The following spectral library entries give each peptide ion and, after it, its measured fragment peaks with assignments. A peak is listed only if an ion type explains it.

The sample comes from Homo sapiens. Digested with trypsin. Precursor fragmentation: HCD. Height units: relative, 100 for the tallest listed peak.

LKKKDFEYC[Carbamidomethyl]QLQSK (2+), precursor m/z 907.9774
129.102 | 100.0 <y1-H2O>
147.112 | 4.2 <y1>
216.134 | 3.9 <y2-H2O>
234.144 | 24.6 <y2>
242.186 | 27.9 <b2>
257.197 | 23.9 <int(KK)>
344.192 | 8.1 <y3-H2O>
345.176 | 8.9 <y3-NH3>
362.203 | 14.9 <y3>
370.281 | 10.6 <b3>
475.287 | 10.0 <y4>
498.375 | 10.0 <b4>
595.391 | 5.3 <b5-H2O>
603.345 | 5.3 <y5>
613.402 | 10.0 <b5>
670.836 | 3.8 <b10²⁺>
723.339 | 5.4 <y11²⁺>
727.378 | 6.2 <b11²⁺>
760.470 | 5.5 <b6>
763.375 | 9.7 <y6>
778.879 | 4.5 <y12-NH3²⁺>
787.386 | 43.9 <y12²⁺>
791.407 | 16.3 <b12²⁺>
834.923 | 8.7 <b13²⁺>
851.434 | 9.4 <y13²⁺>
889.513 | 7.1 <b7>
898.970 | 12.8 <precursor-H2O²⁺>
899.468 | 22.1 <precursor-NH3²⁺>
926.437 | 11.5 <y7>
1052.575 | 4.9 <b8>
1055.480 | 7.0 <y8>
1202.549 | 11.1 <y9>
1317.576 | 16.5 <y10>
1445.671 | 13.6 <y11>
1453.748 | 4.9 <b11>
1573.767 | 4.4 <y12>
1581.806 | 3.3 <b12>
Estimated confidence: 99%

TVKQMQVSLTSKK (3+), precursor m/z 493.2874
129.103 | 55.8 <y1-H2O>
147.114 | 18.0 <y1>
173.129 | 97.0 <a2>
201.125 | 30.7 <b2>
216.136 | 6.9 <int(SK)>
332.206 | 8.5 <y6²⁺>
350.178 | 7.3 <b6-NH3²⁺>
358.691 | 8.1 <b6²⁺>
362.240 | 10.5 <y3>
457.280 | 8.0 <b4>
463.291 | 36.8 <y4>
487.610 | 8.5 <precursor-NH3³⁺>
516.262 | 20.5 <int(KQMQ)>
566.320 | 7.0 <y10-H2O²⁺>
576.373 | 27.4 <y5>
630.855 | 17.3 <y11-NH3²⁺>
639.368 | 83.3 <y11²⁺>
645.400 | 8.4 <y6-H2O>
663.404 | 100.0 <y6>
699.357 | 7.4 <b6-NH3>
716.381 | 35.8 <b6>
762.477 | 41.8 <y7>
Estimated confidence: 99%

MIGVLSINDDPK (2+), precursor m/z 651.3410
104.053 | 15.7 <Imm-M>
129.102 | 26.8 <y1-H2O>
147.113 | 7.7 <y1>
171.113 | 6.4 <int(IG)>
200.139 | 13.6 <int(IN-CO)>
217.137 | 100.0 <a2>
228.134 | 8.0 <int(IN)>
244.165 | 44.3 <y2>
245.131 | 31.5 <b2>
270.181 | 11.6 <int(IGV)>
302.153 | 34.8 <b3>
373.226 | 16.1 <a4>
401.221 | 8.9 <b4>
588.261 | 6.9 <y5>
701.345 | 6.6 <y6>
788.377 | 23.9 <y7>
901.461 | 29.3 <y8>
1057.551 | 33.6 <y10>
Estimated confidence: 99%